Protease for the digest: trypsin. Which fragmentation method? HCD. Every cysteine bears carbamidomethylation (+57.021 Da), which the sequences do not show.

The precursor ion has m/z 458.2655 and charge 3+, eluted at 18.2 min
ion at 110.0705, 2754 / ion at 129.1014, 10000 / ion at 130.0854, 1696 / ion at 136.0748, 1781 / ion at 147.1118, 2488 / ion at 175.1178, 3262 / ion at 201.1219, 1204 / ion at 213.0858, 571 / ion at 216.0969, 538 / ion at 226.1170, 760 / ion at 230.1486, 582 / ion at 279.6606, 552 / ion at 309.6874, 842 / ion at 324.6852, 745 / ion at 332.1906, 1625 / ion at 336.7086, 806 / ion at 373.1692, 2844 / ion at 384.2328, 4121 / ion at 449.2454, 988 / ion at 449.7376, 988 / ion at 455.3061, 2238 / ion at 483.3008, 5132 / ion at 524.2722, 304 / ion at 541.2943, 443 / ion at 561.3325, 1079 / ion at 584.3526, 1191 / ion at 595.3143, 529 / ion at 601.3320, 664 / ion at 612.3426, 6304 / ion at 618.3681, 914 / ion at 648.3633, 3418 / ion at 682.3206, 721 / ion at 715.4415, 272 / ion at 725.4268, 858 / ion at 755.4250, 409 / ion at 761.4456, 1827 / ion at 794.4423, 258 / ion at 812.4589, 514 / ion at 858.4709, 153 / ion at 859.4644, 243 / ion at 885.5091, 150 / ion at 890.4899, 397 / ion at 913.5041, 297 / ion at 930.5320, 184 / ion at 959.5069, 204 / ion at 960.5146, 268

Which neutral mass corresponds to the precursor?
1371.775 Da, the result of (m/z minus 1.00728) times 3.

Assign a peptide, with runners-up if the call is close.
RINVELSTKGQK
Conf.: 0.99

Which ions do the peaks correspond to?
y_1-H2O at 129.1014, y_1-NH3 at 130.0854, y_1 at 147.1118, internal LS at 201.1219, internal TK at 230.1486, y_6++ at 324.6852, y_3 at 332.1906, b_3 at 384.2328, a_4 at 455.3061, b_4 at 483.3008, b_10-NH3++ at 541.2943, y_5 at 561.3325, b_5-NH3 at 595.3143, b_5 at 612.3426, y_6 at 648.3633, b_6 at 725.4268, y_7 at 761.4456, b_7-H2O at 794.4423, b_7 at 812.4589, a_8 at 885.5091, y_8 at 890.4899, b_8 at 913.5041

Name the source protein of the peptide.
RNA-binding protein 14 (RBM14, Q96PK6), residues 141 to 152.

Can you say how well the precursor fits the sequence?
The theoretical value, m/z 458.2684, yields a relative error of -6.4 ppm.

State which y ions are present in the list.
y1, y3, y5, y6, y7 and y8.

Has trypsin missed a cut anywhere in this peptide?
The enzyme failed to cut after R1 and K9, giving a count of 2.